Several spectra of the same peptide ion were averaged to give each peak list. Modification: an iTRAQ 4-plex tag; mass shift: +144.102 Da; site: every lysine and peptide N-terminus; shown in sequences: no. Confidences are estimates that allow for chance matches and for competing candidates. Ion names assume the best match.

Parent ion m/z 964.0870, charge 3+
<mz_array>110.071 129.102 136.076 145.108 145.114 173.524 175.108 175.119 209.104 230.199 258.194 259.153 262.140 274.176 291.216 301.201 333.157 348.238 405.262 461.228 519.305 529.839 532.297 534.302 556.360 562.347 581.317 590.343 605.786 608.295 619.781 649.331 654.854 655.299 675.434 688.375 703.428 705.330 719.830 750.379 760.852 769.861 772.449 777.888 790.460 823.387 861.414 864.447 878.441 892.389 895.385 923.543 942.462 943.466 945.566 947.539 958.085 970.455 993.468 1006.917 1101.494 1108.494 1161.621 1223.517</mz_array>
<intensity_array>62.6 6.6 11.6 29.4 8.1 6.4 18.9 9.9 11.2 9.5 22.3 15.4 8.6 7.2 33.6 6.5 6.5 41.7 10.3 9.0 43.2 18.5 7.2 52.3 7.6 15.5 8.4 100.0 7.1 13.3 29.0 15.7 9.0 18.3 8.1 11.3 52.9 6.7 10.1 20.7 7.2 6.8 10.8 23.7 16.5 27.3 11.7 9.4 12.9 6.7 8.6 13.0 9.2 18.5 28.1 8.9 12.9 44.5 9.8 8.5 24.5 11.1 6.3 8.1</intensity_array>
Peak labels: y1 at 291.216, y2 at 348.238, y4 at 534.302, y5 at 649.331, y6 at 750.379, y7 at 878.441, y8 at 993.468, y9 at 1108.494, y10 at 1223.517, y15 2+ at 895.385, b1 at 259.153, b2 at 461.228, b3 at 608.295, b5 at 823.387, b6 at 970.455, b7 at 1101.494, b8 2+ at 619.781, b9 2+ at 655.299, b11 2+ at 769.861, b15 2+ at 1006.917, y7-NH3 at 861.414, b11-H2O 2+ at 760.852, a6 at 942.462, prec-H2O 3+ at 958.085, int(HA) at 209.104, H immonium at 110.071, intact tag at 145.108
Ranking:
1. NW[Oxidation]FTNFMHAQTEDDDQTDGEGK [99%]
Modifications: oxidation on W2; Monoisotopic mass: 2889.2392 Da; Matched intensity: 49%; Bond coverage: 18 of 21; Residues the ladder does not order: T4-N5, Q10-T11, G19-E20

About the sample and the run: The material is from Plasmodium falciparum. The fragmentation method was HCD.